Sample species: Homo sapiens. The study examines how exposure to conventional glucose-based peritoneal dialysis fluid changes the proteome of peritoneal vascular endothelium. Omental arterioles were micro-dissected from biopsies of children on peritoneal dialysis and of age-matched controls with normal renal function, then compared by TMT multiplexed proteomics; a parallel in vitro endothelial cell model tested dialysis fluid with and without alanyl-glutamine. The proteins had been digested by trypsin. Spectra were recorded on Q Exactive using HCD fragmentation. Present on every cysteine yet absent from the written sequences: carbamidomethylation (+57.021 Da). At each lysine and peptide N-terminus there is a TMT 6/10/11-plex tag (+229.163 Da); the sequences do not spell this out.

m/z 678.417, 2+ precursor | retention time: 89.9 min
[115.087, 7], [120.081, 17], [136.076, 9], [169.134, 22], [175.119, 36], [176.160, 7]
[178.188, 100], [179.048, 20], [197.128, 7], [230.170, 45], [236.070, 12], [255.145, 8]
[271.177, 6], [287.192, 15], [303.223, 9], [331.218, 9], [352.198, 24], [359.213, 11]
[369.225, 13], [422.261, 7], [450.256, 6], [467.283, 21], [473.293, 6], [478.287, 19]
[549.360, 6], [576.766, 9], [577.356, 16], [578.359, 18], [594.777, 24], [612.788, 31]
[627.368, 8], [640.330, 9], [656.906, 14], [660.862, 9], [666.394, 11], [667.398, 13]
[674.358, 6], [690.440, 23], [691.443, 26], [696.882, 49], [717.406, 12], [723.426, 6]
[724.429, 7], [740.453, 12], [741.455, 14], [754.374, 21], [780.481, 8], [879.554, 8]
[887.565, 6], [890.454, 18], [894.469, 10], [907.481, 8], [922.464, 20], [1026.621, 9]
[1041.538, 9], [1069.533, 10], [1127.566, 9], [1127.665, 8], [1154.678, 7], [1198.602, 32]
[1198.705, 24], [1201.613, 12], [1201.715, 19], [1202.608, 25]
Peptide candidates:
#1 TFVLPVTPPR | 99%
PTMs: only the fixed ones; Bond coverage: 6 of 9; Source protein: Intercellular adhesion molecule 3 (ICAM3, P32942); Protein's organism: Homo sapiens; Order taken from the database: P5-T7
Peaks accounted for: 120.08 (imm(F)), 175.12 (y1), 230.17 (whole tag), 255.15 (y2-NH3), 303.22 (a1), 331.22 (b1), 352.20 (y3-NH3), 369.23 (y3), 478.29 (b2), 549.36 (a3), 577.36 (b3), 666.39 (y6), 690.44 (b4)